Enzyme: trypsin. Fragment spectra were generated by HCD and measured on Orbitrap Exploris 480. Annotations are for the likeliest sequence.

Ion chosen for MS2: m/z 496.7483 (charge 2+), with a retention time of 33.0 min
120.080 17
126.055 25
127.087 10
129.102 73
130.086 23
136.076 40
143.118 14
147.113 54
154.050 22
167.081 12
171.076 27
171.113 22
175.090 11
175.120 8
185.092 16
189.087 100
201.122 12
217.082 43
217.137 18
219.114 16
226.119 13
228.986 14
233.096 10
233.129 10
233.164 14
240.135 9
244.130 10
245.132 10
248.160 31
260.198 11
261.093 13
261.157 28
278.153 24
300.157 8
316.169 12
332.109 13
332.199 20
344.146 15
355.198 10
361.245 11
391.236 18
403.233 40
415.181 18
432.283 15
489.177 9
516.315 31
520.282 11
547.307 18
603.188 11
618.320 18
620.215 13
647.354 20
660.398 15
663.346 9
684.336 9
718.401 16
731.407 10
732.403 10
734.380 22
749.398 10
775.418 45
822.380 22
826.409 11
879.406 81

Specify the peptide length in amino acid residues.
It has 9 residues.

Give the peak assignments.
129.102 = y1-H2O, 130.086 = y1-NH3, 143.118 = a2, 147.113 = y1, 171.113 = b2, 260.198 = y2, 391.236 = y3, 520.282 = y4, 822.380 = y7, 879.406 = y8

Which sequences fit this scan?
LGGNMEMIK, 99%
Probably mixed in: EKPSPYAAMLAANK (3+), giving 261.157 = y2, 355.198 = b3, 403.233 = y4, 516.315 = y5, 647.354 = y6